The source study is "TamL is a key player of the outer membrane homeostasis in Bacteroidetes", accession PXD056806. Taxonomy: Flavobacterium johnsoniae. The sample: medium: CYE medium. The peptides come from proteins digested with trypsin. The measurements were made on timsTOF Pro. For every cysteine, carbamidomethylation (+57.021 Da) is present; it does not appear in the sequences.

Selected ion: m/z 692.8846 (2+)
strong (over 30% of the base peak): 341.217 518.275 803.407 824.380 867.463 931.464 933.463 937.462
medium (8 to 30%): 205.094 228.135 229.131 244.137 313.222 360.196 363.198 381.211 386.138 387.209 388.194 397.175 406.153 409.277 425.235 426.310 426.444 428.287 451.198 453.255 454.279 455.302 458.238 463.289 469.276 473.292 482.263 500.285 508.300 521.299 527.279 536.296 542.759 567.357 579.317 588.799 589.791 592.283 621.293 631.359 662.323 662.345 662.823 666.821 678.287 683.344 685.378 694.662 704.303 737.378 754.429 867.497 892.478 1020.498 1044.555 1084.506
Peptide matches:
1. LNLIQGDIPVM(+15.99)R	99%
Molecular formula: C60H105N17O18S; Theoretical neutral mass: 1383.7544 Da; Precursor mass error: +0.2 ppm; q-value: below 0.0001; Protein match: Heat shock protein HslJ (SAMN05444388_103260, A0A1M5KY07); Protein's organism: Flavobacterium johnsoniae
Ion assignments:
228.14	b2
313.22	a3
341.22	b3
425.24	internal-DIPV
454.28	y4-64
469.28	internal-NLIQ
518.28	y4
567.36	y5-64
579.32	y10^2+
631.36	y5
737.38	b7-17
803.41	y7
867.46	y8-64
867.50	b8
931.46	y8
1044.56	y9